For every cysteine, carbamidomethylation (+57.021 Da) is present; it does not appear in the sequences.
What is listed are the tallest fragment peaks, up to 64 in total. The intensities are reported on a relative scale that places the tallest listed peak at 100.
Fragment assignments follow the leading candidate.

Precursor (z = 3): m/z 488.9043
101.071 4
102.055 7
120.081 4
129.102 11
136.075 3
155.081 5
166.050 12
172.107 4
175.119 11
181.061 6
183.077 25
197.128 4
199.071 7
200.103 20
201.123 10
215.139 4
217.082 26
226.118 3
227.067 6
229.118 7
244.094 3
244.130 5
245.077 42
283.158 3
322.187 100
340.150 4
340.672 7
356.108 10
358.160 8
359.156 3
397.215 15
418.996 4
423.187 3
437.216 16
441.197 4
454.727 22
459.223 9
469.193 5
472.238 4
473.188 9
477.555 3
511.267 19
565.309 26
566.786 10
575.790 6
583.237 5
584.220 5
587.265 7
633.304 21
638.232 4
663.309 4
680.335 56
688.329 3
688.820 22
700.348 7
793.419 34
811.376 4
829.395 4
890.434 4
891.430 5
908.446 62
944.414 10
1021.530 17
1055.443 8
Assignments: 175.119 is y1, 322.187 is y2, 437.216 is y3, 565.309 is y4, 283.158 is y4 2+, 680.335 is y5, 340.672 is y5 2+, 793.419 is y6, 397.215 is y6 2+, 908.446 is y7, 454.727 is y7 2+, 1021.530 is y8, 511.267 is y8 2+, 575.790 is y9 2+, 633.304 is y10 2+, 200.103 is b2, 663.309 is y5-NH3, 890.434 is y7-H2O, 566.786 is y9-H2O 2+, 688.329 is y11-H2O 2+, 688.820 is y11-NH3 2+, 183.077 is b2-NH3, 172.107 is a2, 201.123 is int(LD-CO), 217.082 is int(DE-CO), 227.067 is int(DE-H2O), 229.118 is int(LD), 244.094 is int(QD), 244.130 is int(DK), 245.077 is int(DE), 340.150 is int(DEL-H2O), 358.160 is int(DEL), 359.156 is int(DKD), 472.238 is int(DIDK), 473.188 is int(DELD), 101.071 is immonium Q, 102.055 is immonium E, 120.081 is immonium F
Leading candidate: AQDELDIDKDFR, 99%
Mods: none | Monoisotopic mass: 1463.6892 Da | Precursor mass error: +1.3 ppm | Explained intensity: 81% | Bond coverage: 10 of 11 | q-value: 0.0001 | Protein match: Mitochondrial inner membrane m-AAA protease component YTA12 (YTA12, P40341) | Protein positions: 269-280 | Taxon: Saccharomyces cerevisiae | Stretches of unproven order: A1-Q2

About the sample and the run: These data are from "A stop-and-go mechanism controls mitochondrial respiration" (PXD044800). Source species: Saccharomyces cerevisiae. Experimental condition: material: mitochondria. Protease used: trypsin. The experiment used Orbitrap Exploris 480 as its mass spectrometer.